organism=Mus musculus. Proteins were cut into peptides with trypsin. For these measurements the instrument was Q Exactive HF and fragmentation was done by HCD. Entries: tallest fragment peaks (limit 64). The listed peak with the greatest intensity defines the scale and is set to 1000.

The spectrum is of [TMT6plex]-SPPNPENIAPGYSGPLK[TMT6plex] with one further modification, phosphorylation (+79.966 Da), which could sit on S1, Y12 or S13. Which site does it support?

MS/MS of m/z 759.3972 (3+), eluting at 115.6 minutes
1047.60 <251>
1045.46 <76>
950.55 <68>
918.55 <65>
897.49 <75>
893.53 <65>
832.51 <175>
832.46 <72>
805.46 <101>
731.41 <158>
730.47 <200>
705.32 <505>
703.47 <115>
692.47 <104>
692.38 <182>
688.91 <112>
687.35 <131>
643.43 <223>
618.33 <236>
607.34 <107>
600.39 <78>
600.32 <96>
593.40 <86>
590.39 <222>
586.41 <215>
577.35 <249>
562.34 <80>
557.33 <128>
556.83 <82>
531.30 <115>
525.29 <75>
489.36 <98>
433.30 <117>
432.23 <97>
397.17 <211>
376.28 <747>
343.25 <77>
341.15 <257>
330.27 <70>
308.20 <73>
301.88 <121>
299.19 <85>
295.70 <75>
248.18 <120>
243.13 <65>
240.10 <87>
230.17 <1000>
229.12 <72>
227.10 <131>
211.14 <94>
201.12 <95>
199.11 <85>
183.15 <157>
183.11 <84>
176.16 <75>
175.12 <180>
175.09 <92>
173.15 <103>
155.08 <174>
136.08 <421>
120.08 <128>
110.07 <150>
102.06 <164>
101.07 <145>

The modified residue is S1: [TMT6plex]-S[Phospho]PPNPENIAPGYSGPLK[TMT6plex]. A modification at S1 accounts for b1+ at 397.17, b4+ at 705.32 and y8+ at 1047.60, whereas one at Y12 does not. Fits S1, not S13: b1+ at 397.17, b4+ at 705.32 and y8+ at 1047.60.

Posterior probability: 99%
Fragment assignments:
ion	m/z
imm E	102.06
imm Y	136.08
cleaved tag	230.17
int(NPE)	341.15
y1+	376.28
b1+	397.17
y2+	489.36
y3+	586.41
b4-H3PO4+	607.34
y4+	643.43
b4+	705.32
y5+	730.47
y6+	893.53
y7+	950.55
b7+	1045.46
y8+	1047.60